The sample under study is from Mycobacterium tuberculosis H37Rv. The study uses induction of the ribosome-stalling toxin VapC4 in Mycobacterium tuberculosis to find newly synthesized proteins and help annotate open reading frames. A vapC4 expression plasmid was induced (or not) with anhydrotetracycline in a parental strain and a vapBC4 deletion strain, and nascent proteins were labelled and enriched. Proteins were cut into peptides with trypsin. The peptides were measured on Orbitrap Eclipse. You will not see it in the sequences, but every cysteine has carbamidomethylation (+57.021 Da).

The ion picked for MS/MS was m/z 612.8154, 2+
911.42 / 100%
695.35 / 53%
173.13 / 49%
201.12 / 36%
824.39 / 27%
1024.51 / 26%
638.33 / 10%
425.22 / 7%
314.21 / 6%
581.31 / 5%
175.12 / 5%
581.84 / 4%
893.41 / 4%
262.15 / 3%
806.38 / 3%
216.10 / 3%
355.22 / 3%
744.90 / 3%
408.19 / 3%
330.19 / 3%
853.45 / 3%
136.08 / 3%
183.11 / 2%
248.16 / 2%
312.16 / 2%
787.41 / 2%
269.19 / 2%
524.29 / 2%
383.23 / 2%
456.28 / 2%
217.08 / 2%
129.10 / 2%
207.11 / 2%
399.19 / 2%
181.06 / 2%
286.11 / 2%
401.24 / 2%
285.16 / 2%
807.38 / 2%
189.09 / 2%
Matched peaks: 136.08: imm Y; 173.13: a2; 175.12: y1; 183.11: b2-H2O; 189.09: internal SE-CO; 201.12: b2; 217.08: internal SE; 262.15: y2; 314.21: b3; 383.23: b4-H2O; 401.24: b4; 408.19: y3-NH3; 425.22: y3; 524.29: y4; 581.31: y5; 638.33: y6; 695.35: y7; 806.38: y8-H2O; 824.39: y8; 893.41: y9-H2O; 911.42: y9; 1024.51: y10
Potential peptides:
* SLISEGGGVYSR	99%
Modifications: none | Molecular formula: C52H85N15O19 | Calculated mass: 1223.6146 Da | Precursor error: +1.3 ppm | Share of listed intensity explained: 89% | From protein: NAD-specific glutamate dehydrogenase (gdh, O53203) | Residues: 1048-1059 | Protein's organism: Mycobacterium tuberculosis | Observed mass: 1223.616 Da